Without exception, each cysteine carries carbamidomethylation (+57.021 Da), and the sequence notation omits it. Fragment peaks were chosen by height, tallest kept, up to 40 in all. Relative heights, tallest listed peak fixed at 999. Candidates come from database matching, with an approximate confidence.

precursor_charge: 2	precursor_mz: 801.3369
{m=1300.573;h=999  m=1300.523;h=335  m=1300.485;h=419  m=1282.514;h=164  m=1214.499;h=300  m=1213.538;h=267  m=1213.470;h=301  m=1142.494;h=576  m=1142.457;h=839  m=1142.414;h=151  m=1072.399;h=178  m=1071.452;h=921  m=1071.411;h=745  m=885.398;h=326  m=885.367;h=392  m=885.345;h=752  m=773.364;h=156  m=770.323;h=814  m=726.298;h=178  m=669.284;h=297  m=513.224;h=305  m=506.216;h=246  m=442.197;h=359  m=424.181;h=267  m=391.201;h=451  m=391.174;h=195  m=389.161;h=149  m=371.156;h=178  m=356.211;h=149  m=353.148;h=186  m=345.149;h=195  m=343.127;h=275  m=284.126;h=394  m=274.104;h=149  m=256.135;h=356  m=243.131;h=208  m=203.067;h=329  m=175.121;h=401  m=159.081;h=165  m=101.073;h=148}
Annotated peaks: 175.121 [y1 +R] | 391.201 [y3 +TD] | 506.216 [y4 +D] | 669.284 [y5 +Y] | 770.323 [y6 +T] | 885.367 [y7 +D] | 1071.452 [y8 +W] | 1142.457 [y9 +A] | 1300.523 [y11 +SA] | 203.067 [b2 +DS] | 389.161 [b4 +VS] | 1282.514 [y11-H2O] | 284.126 [b3-H2O] | 371.156 [b4-H2O] | 442.197 [b5-H2O] | 513.224 [b6-H2O]
Assignment: DSVSAAWDTYDTDR - 0.99
Modified residues: none
Theoretical neutral mass: 1600.6641 Da
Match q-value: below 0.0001
From protein: Reticulocalbin-3 (RCN3, Q96D15)
Location: 116-129
Taxon: Homo sapiens
Stretches of unproven order: D1-S2, T12-D13

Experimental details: The biological material was derived from Homo sapiens. Human dermal fibroblast proteome digested, analysed without prefractionation on a two-meter-long monolithic silica C18 capillary column coupled to a TripleTOF 5600; searched with ProteinPilot, X!Tandem and Comet at 1% FDR. Proteolysis was carried out with trypsin. These spectra were measured on TripleTOF 5600.